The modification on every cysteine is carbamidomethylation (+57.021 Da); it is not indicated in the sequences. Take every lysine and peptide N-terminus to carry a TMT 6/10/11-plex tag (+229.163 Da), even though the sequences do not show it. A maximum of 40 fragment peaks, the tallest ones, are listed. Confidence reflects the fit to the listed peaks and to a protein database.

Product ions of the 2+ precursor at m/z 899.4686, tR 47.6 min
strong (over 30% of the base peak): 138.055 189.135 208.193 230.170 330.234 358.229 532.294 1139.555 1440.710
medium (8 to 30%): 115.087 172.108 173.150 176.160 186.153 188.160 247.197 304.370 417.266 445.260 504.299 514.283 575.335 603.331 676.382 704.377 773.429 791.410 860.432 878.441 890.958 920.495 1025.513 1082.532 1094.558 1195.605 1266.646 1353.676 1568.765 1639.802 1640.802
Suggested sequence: QSSATSSFGGLGGGSVR[Methyl], probability 0.90
Modified residues: methylation on R17 | Precursor error: +0.4 ppm | Share of listed intensity explained: 75% | Source protein: Keratin, type I cytoskeletal 19 (KRT19, P08727) | Taxon: Homo sapiens | Order taken from the database: L11-V16
Interpreted peaks: 172.108 y1-17, 189.135 y1, 230.170 cleaved tag, 330.234 a1, 358.229 b1, 417.266 a2, 445.260 b2, 504.299 a3, 514.283 b3-18, 532.294 b3, 575.335 a4, 603.331 b4, 676.382 a5, 704.377 b5, 773.429 y9, 791.410 b6, 860.432 b7-18, 878.441 b7, 890.958 prec-17^2, 920.495 y10, 1025.513 b8, 1082.532 b9, 1094.558 y12, 1139.555 b10, 1195.605 y13, 1266.646 y14, 1353.676 y15, 1440.710 y16

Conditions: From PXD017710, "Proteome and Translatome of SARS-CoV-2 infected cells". Organism of origin: Homo sapiens. Sample details: run type: fraction series; material: cells; fraction: 8. Enzyme used for proteolysis: trypsin. These are HCD spectra acquired on Q Exactive HF.